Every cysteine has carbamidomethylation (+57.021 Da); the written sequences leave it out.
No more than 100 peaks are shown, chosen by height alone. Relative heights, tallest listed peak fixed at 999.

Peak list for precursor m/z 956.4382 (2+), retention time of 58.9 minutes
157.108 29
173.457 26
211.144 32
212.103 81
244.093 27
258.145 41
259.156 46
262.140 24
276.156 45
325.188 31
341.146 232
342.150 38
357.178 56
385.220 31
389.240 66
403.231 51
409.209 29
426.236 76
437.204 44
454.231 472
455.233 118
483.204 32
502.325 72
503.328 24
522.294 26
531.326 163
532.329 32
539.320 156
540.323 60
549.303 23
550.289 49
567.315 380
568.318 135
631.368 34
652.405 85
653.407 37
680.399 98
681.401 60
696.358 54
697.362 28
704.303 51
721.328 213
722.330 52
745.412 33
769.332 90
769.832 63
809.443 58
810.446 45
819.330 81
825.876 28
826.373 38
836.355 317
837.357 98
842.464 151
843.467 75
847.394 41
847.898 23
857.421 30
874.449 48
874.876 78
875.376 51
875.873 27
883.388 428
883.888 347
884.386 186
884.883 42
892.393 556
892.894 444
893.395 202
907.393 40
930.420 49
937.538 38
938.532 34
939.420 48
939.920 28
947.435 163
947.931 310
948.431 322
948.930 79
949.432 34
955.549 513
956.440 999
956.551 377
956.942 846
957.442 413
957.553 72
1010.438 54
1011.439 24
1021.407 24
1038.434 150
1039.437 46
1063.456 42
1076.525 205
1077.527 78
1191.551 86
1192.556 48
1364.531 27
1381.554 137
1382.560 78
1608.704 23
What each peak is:
262.140: y_2
385.220: int(DRI)
531.326: y_4
532.329: y_4 M+1
704.303: b_7-NH3
721.328: b_7
722.330: b_7 M+1
769.332: b_14++
769.832: b_14++ M+1
819.330: b_8-NH3
825.876: b_15++
826.373: b_15++ M+1
836.355: b_8
837.357: b_8 M+1
857.421: y_7-NH3
874.449: y_7
874.876: b_16-NH3++
875.376: b_16-NH3++ M+1
875.873: b_16-NH3++ M+2
883.388: b_16++
883.888: b_16++ M+1
884.386: b_16++ M+2
884.883: b_16++ M+3
907.393: b_9
947.435: precursor-H2O++
947.931: precursor-NH3++
948.431: precursor-NH3++ M+1
948.930: precursor-NH3++ M+2
949.432: precursor-NH3++ M+3
956.440: precursor++
956.942: precursor++ M+1
957.442: precursor++ M+2
1010.438: a_10
1011.439: a_10 M+1
1021.407: b_10-NH3
1038.434: b_10
1039.437: b_10 M+1
1076.525: y_9
1077.527: y_9 M+1
1191.551: y_10
1192.556: y_10 M+1
1364.531: b_13-NH3
1381.554: b_13
1382.560: b_13 M+1
1608.704: y_15
Top hit: RFAGSSDDAMPMDRIDK
Conf.: secure, 99%
Modified residues: none
Molecular formula: C78H126N24O28S2
Intensity explained: 54%
Bonds covered: 9 of 16
Taxon: Fusobacterium nucleatum

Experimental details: The specimen is from Fusobacterium nucleatum subsp. nucleatum ATCC 23726. The study maps transcript 5' and 3' ends in Fusobacterium nucleatum and characterises FoxJ, a sigma E-dependent small RNA. Proteomics compared cells overexpressing FoxJ from a plasmid with empty-plasmid controls, by analysis of an excised SDS gel band and by label-free total proteome analysis. Recorded for this sample: strain: ATCC 23726; material: cells; genome: NZ_CP028109.1. Proteolytic enzyme: trypsin. Note that the data were acquired on Orbitrap Fusion with HCD fragmentation.